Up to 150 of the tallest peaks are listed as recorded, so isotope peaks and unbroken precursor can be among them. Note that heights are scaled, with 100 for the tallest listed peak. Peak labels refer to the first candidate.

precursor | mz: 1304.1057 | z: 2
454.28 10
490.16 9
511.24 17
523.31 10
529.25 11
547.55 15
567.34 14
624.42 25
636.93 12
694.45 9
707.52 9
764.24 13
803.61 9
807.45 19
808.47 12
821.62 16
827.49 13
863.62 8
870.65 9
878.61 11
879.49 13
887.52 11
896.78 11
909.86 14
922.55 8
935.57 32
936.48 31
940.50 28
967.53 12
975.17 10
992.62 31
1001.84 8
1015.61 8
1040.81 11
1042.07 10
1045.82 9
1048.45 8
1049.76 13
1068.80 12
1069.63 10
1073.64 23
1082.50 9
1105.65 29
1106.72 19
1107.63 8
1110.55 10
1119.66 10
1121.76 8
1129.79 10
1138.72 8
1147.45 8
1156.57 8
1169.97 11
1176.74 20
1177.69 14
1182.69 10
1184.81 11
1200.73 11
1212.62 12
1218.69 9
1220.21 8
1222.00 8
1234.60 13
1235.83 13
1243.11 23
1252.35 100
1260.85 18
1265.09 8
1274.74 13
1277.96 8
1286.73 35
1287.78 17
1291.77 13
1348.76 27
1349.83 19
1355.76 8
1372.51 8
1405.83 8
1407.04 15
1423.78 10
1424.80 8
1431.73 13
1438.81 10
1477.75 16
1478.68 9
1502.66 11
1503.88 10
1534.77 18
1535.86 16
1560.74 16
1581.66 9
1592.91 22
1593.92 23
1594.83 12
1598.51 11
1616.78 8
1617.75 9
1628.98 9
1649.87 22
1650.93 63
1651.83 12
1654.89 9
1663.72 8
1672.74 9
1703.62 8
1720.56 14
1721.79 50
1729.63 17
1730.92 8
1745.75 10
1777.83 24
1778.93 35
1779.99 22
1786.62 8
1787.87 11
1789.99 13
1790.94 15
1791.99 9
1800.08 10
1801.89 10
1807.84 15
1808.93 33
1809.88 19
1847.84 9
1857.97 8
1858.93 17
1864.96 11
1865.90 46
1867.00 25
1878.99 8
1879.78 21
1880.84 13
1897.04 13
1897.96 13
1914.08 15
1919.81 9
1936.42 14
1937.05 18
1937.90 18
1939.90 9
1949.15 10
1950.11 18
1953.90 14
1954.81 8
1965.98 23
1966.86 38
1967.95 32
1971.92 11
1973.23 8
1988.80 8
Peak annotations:
454.28	b5-H2O
567.34	b6-H2O
694.45	y5
807.45	y6
808.47	y6 13C
878.61	y7
887.52	b10
940.50	b11-H2O
992.62	y8
1068.80	y20++
1073.64	b12
1105.65	y9
1106.72	y9 13C
1176.74	y10
1177.69	y10 13C
1274.74	y11-NH3
1291.77	y11
1405.83	y12
1431.73	b15
1534.77	y13
1535.86	y13 13C
1649.87	y14
1777.83	y16
1864.96	y17
1897.04	b20-NH3
1897.96	b20-NH3 13C
1914.08	b20
ID: GAEITISASGADENDALNALEETM[Carbamidomethyl]K
Est. probability: 0.25
Also possible: GAEITISASGADENDALNALEE[Carbamidomethyl]TMK (0.25); GAEITISASGADENDALNALE[Carbamidomethyl]ETMK (0.25)
Measured neutral mass: 2606.197 Da

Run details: Organism: Bacillus subtilis subsp. subtilis str. 168. Experimental condition: strain: 168 trp+; material: cells (intracellular proteins); extract: Lys-C digest; method: LTQ Orbitrap Elite, CID. Peptide fragmentation: CID. Fragment masses are of low resolution, good to about 0.5 m/z.